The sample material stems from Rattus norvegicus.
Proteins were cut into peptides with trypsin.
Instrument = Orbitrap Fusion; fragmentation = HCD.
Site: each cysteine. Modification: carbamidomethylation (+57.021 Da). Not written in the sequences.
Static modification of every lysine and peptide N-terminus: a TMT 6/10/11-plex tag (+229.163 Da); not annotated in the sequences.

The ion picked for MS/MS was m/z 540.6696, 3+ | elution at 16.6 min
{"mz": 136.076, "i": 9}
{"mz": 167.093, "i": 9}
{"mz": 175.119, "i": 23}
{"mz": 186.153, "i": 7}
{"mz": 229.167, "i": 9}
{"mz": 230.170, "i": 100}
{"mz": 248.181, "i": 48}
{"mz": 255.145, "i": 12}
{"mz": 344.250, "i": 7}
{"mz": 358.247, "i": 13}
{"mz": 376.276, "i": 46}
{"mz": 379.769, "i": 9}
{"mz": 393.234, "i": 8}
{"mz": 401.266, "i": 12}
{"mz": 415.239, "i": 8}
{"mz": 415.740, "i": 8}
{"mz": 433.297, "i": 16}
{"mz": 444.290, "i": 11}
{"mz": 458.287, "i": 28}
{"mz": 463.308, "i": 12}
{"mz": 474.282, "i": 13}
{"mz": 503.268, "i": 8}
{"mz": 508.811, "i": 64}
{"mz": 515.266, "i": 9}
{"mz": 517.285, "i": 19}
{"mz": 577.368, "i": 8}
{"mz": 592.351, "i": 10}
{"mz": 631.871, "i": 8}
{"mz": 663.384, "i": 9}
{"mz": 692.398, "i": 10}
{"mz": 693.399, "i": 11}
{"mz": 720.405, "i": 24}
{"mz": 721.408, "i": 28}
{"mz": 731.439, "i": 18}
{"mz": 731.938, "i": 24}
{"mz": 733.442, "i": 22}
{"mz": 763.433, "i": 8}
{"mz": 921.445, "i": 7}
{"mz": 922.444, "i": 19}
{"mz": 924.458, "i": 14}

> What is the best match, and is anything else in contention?
1) KQAEIESK (confidence 0.99)

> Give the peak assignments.
230.170 is intact tag, 358.247 is b2(2+), 376.276 is y1, 458.287 is b4(2+), 463.308 is y2, 517.285 is y7(2+), 592.351 is y3

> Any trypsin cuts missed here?
The chain stayed uncut after K1, which makes 1.